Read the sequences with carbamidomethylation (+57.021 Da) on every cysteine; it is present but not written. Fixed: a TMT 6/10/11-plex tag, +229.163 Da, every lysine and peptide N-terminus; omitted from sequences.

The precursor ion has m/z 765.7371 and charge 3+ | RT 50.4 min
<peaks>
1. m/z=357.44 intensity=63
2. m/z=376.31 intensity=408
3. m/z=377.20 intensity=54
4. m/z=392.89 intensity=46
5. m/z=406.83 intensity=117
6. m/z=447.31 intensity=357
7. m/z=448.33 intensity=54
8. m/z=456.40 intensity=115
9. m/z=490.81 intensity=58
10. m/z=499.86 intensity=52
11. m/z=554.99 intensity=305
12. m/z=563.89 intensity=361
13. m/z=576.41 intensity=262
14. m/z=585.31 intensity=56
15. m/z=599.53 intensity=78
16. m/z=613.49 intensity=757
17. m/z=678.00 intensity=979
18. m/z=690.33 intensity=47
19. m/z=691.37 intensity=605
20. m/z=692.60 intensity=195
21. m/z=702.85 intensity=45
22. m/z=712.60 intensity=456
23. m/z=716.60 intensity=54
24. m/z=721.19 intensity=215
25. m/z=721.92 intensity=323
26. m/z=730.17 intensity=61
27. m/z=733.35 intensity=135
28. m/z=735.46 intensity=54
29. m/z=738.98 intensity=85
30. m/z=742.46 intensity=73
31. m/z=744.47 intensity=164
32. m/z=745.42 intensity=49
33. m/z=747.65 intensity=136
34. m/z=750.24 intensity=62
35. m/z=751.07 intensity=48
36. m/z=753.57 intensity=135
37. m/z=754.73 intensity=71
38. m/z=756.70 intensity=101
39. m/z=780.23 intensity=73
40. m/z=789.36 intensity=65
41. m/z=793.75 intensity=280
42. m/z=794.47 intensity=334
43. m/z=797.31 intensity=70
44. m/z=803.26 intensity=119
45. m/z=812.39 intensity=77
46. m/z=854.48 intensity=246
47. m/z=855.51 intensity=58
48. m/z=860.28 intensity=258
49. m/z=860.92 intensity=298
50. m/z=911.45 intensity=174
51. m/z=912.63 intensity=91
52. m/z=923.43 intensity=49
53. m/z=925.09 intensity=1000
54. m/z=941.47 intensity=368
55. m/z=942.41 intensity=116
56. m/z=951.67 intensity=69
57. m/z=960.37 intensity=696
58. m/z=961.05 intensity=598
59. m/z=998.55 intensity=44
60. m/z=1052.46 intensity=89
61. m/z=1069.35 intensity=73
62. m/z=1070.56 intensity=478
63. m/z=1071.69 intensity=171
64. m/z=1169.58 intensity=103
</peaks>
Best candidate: HAQFVVSQVESYDEAK
Confidence: 0.99
Mods: only the fixed ones
Precursor mass error: -2.3 ppm
Matched intensity: 70%
Organism: Mus musculus
Measured neutral mass: 2294.189 Da
Stretches of unproven order: H1-V5
Fragment annotation:
m/z 925.09: b14 2+
m/z 678.00: b10 2+
m/z 613.49: b9 2+
m/z 960.37: b15 2+
m/z 691.37: y4
m/z 1070.56: y7
m/z 712.60: b11-H2O 2+
m/z 376.31: y1
m/z 941.47: y6
m/z 563.89: b8 2+
m/z 447.31: y2
m/z 554.99: b8-H2O 2+
m/z 860.92: b13 2+
m/z 576.41: y3
m/z 854.48: y5
m/z 911.45: b6
m/z 1071.69: y7 isotope
m/z 733.35: y11-H2O 2+
m/z 803.26: b12 2+
m/z 406.83: b5 2+
m/z 942.41: y6 isotope
m/z 456.40: b6 2+
m/z 1169.58: y8
m/z 912.63: b6 isotope
m/z 1052.46: y7-H2O
m/z 812.39: b5
m/z 742.46: y11 2+
m/z 855.51: y5 isotope
m/z 585.31: y8 2+
m/z 377.20: y1 isotope
m/z 448.33: y2 isotope
m/z 499.86: b7 2+
m/z 923.43: y6-H2O
m/z 998.55: b7

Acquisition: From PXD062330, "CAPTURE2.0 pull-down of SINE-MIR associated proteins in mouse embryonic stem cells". Sample species: Mus musculus. Sample conditions: strain: embryonic stem cells; material: cells; extract: CAPTURE2.0 biotin pull-down (biotinylated dCas9 with MIR-targeting sgRNAs). The protease used was trypsin. Spectra were acquired by CID fragmentation; the instrument was Orbitrap Eclipse. Fragment masses are of low resolution, good to about 0.5 m/z.